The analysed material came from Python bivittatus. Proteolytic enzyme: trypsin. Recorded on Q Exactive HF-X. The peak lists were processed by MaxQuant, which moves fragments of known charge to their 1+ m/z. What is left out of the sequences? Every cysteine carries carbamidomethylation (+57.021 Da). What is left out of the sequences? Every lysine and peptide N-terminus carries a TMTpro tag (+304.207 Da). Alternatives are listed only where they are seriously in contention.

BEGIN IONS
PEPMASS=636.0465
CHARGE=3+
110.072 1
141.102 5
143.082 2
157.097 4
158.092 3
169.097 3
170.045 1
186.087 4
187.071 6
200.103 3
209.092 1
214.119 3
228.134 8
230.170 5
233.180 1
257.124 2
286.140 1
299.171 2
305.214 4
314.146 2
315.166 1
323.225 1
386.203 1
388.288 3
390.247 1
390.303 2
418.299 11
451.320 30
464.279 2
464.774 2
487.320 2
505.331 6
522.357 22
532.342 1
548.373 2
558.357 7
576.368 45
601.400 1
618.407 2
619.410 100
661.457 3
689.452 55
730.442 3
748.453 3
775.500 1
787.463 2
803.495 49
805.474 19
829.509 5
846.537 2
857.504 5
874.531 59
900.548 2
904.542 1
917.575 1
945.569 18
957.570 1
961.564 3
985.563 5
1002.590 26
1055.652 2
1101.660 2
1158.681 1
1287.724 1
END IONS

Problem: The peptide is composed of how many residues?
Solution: The peptide has 14 residues.

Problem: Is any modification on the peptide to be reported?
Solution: No, there is none to report.

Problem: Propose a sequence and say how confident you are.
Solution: ISAINAAGVGEPAK, 0.99

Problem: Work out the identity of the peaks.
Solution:
141.10  internal PA-CO
143.08  internal AA
157.10  internal GV
158.09  internal NA-CO
169.10  internal PA
186.09  internal NA
187.07  internal GE
200.10  internal AAG
214.12  internal GVG
228.13  internal IN
257.12  internal NAA
286.14  internal VGE
299.17  internal AIN
305.21  intact tag
314.15  internal NAAG
386.20  internal SAIN
390.30  a1
418.30  b1
451.32  y1
487.32  b2-H2O
505.33  b2
522.36  y2
548.37  a3
558.36  b3-H2O
576.37  b3
601.40  y3-H2O
619.41  y3
661.46  a4
689.45  b4
730.44  y4-H2O
748.45  y4
775.50  a5
787.46  y5-H2O
803.50  b5
805.47  y5
846.54  a6
857.50  b6-NH3
874.53  b6
904.54  y6
917.58  a7
945.57  b7
961.56  y7
985.56  b8-NH3
1002.59  b8
1101.66  b9
1158.68  b10
1287.72  b11

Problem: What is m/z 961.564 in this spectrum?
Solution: m/z 961.564 is labelled y7, which refers to the last 7 residues (GVGEPAK), charge 1+.

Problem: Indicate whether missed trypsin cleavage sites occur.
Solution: None.

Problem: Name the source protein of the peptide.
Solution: Titin (TTN, A0A9F5I8Y1), residues 20042 to 20055.

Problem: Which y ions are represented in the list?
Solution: y1, y2, y3, y4, y5, y6 and y7.